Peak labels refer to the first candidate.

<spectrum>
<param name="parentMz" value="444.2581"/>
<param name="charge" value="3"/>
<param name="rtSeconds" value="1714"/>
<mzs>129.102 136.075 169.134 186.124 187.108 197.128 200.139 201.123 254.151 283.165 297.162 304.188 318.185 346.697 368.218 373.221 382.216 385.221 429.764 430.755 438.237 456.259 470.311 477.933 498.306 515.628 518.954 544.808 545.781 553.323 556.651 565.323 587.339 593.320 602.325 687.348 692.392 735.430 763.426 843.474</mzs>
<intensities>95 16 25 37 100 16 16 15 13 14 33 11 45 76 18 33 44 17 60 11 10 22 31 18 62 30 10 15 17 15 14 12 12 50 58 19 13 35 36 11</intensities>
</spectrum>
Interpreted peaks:
y2+ 187.108
b3+ 385.221
b4+ 498.306
b5++ 318.185
b6+ 692.392
b6++ 346.697
b7+ 763.426
b7++ 382.216
a4+ 470.311
a7+ 735.430
internal PVG 254.151
Interpretation: RDLIHGAPVGKPA - confident
PTMs: none; Formula: C59H99N19O16; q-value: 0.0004; Source protein: Structural maintenance of chromosomes protein 1A (SMC1A, Q14683); Neutral mass: 1329.752 Da; Order taken from the database: R1-L3, P8-K11, P12-A13

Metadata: Organism(s): Homo sapiens. Protease used: chymotrypsin. Fragment spectra were generated by HCD and measured on Orbitrap Eclipse.